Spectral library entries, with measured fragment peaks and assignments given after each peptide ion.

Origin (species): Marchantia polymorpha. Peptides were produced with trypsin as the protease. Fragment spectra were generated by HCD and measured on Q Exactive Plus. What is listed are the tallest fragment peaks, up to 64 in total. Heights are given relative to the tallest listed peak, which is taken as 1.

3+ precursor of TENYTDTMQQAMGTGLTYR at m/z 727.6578
```text
101.0711 [0.30] "Q immonium"
104.0529 [0.48] "M immonium"
120.0806 [0.08]
129.0654 [0.06]
136.0751 [0.09] "Y immonium"
146.0918 [0.06]
157.1332 [0.05]
175.1185 [0.17] "y1"
203.1017 [0.27] "a2"
217.1325 [0.06]
228.1327 [0.05]
231.0967 [0.31] "b2"
239.1136 [0.05]
240.0974 [0.10]
245.1275 [0.08]
250.1181 [0.10] "int. NY-CO"
257.1238 [0.12] "int. QQ"
260.1043 [0.10] "int. MQ"
278.1122 [0.07] "int. NY"
285.1542 [0.05]
332.1620 [0.08]
338.1805 [0.07] "y2"
343.2075 [0.09]
345.1395 [0.18] "b3"
361.1508 [0.06] "int. TMQ"
393.1991 [0.06]
439.2280 [0.15] "y3"
480.2073 [0.07] "a4"
508.2027 [0.13] "b4"
524.2388 [0.05]
540.2656 [0.07] "y10-H2O++"
552.3141 [0.07] "y4"
577.2175 [0.05]
595.2845 [0.07]
604.3041 [0.08]
609.3347 [0.30] "y5"
615.3212 [0.11]
616.3228 [0.15]
642.3262 [0.13]
661.3049 [0.06]
667.3102 [0.07]
682.3148 [0.07]
710.3908 [0.20]
724.2688 [0.08] "b6"
729.4088 [0.08]
749.3914 [0.11] "y7-H2O"
767.4017 [1.00] "y7"
790.2864 [0.06]
796.3279 [0.05]
807.3112 [0.12] "b7-H2O"
825.3228 [0.17] "b7"
856.4609 [0.06]
857.4620 [0.09]
880.4371 [0.08] "y8-H2O"
898.4417 [0.72] "y8"
938.3494 [0.05] "b8-H2O"
951.4611 [0.06] "y9-H2O"
956.3517 [0.08]
969.4784 [0.47] "y9"
1079.5283 [0.06] "y10-H2O"
1080.5035 [0.13] "y10-NH3"
1084.4213 [0.05] "b9"
1097.5404 [0.22] "y10"
1225.5961 [0.06] "y11"
```
Est. probability: 0.99